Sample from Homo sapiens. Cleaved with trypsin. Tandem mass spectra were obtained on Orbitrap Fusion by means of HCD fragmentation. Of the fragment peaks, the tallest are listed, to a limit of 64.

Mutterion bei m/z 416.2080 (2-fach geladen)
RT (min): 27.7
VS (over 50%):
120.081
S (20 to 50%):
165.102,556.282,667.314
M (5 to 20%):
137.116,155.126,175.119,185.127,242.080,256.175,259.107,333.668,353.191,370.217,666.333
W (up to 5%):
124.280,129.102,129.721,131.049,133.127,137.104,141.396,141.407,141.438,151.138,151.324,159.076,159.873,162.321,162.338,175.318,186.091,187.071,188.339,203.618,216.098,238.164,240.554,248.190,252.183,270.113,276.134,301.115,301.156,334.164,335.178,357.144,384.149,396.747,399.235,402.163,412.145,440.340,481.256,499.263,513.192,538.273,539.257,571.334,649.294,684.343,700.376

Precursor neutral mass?
830.401 Da = 2 × (m/z − 1.00728).

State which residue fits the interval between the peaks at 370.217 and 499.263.
The step is 129.046; glutamate (E) has residue mass 129.043 and matches it.

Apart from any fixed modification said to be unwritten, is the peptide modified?
Yes, namely a heavy SILAC label on K7.

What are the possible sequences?
FQGENTK[+8.0142] (prob. 99%)

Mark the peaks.
120.081 = immonium F, 137.116 = y1-H2O, 155.126 = y1, 159.076 = internal GE-CO, 187.071 = internal GE, 216.098 = internal NT, 238.164 = y2-H2O, 256.175 = y2, 259.107 = b2-NH3, 276.134 = b2, 301.115 = internal GEN, 333.668 = y6-H2O++, 334.164 = y6-NH3++, 353.191 = y3-NH3, 370.217 = y3, 402.163 = internal GENT, 499.263 = y4, 538.273 = y5-H2O, 539.257 = y5-NH3, 556.282 = y5, 666.333 = y6-H2O, 667.314 = y6-NH3, 684.343 = y6

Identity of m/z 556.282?
m/z 556.282 is labelled y5, which refers to the last 5 residues (GENTK), charge 1+.

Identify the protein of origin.
Coiled-coil domain-containing protein 124 (CCDC124, Q96CT7), residues 5 to 11.

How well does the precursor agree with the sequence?
That is an error of +0.1 ppm, since the calculated m/z is 416.2080.

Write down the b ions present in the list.
b2.